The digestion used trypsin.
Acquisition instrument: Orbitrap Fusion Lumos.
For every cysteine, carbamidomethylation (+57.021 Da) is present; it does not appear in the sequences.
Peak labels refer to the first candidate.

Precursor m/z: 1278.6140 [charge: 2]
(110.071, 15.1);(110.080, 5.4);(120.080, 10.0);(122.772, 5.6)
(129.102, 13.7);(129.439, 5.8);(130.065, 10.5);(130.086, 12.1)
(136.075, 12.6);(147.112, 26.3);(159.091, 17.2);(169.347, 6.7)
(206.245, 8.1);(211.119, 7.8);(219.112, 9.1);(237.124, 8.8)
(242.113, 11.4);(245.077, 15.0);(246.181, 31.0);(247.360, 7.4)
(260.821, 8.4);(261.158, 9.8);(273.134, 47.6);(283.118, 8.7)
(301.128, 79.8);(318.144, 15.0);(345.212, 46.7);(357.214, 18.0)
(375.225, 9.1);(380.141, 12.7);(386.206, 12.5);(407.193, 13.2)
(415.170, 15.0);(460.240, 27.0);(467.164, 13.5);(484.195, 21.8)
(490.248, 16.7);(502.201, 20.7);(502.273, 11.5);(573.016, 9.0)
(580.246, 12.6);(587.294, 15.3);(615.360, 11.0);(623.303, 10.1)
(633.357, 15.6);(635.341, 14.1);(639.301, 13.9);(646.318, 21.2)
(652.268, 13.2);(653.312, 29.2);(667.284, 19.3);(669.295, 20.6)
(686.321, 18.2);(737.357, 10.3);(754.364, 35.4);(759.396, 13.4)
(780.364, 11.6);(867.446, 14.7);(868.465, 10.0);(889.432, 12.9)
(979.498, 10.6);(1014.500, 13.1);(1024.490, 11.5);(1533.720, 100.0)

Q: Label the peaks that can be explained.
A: {"147.112": "y1 +K", "246.181": "y2 +V", "375.225": "y3 +E", "490.248": "y4 +D", "653.312": "y5 +Y", "754.364": "y6 +T", "867.446": "y7 +L", "1014.500": "y8 +F", "1533.720": "y13", "301.128": "b2 +NW", "415.170": "b3 +N", "502.201": "b4 +S", "686.321": "b6 +LA", "129.102": "y1-18", "130.086": "y1-17", "357.214": "y3-18", "283.118": "b2-18", "484.195": "b4-18", "669.295": "b6-17", "273.134": "a2", "219.112": "int AF", "245.077": "int DE", "261.158": "int FL", "318.144": "int PGY", "380.141": "int TYD", "667.284": "int PGYMAF", "110.071": "Imm-H", "120.080": "Imm-F", "136.075": "Imm-Y", "159.091": "Imm-W"}

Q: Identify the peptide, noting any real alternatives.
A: NWNSLAVTHPGYMAFLTYDEVK
Confidence: 99%
Not ruled out: none

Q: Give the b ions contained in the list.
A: b2, b3, b4 and b6.